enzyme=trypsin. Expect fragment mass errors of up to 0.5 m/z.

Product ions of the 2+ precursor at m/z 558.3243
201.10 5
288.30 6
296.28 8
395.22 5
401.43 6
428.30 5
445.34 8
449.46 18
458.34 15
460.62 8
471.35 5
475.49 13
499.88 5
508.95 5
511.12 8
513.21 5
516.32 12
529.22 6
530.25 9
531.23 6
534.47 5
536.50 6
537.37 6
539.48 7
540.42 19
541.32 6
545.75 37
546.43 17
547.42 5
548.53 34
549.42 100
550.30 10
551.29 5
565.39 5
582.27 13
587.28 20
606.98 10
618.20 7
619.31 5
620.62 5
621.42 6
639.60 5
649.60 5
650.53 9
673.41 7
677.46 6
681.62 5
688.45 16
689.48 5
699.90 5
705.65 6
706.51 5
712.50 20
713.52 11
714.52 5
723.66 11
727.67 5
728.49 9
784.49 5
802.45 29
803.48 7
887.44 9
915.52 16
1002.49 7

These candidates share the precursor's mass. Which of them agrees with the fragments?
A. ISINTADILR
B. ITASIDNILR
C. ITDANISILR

ISINTADILR (A). Matched ions (b and y): 12 for A, 3 for B and 3 for C.

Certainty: very high, 99%
Labelled peaks:
| m/z | ion |
|---|---|
| 549.42 | prec-H2O(2+) |
| 802.45 | y_7 |
| 587.28 | y_5 |
| 449.46 | y_8-H2O(2+) |
| 915.52 | y_8 |
| 688.45 | y_6 |
| 458.34 | y_8(2+) |
| 582.27 | b_6-H2O |
| 516.32 | y_4 |
| 296.28 | b_3-H2O |
| 803.48 | y_7 iso1 |
| 1002.49 | y_9 |
| 401.43 | y_3 |
| 529.22 | b_5 |
| 288.30 | y_2 |
| 784.49 | y_7-H2O |
| 201.10 | b_2 |
| 689.48 | y_6 iso1 |
| 428.30 | b_4 |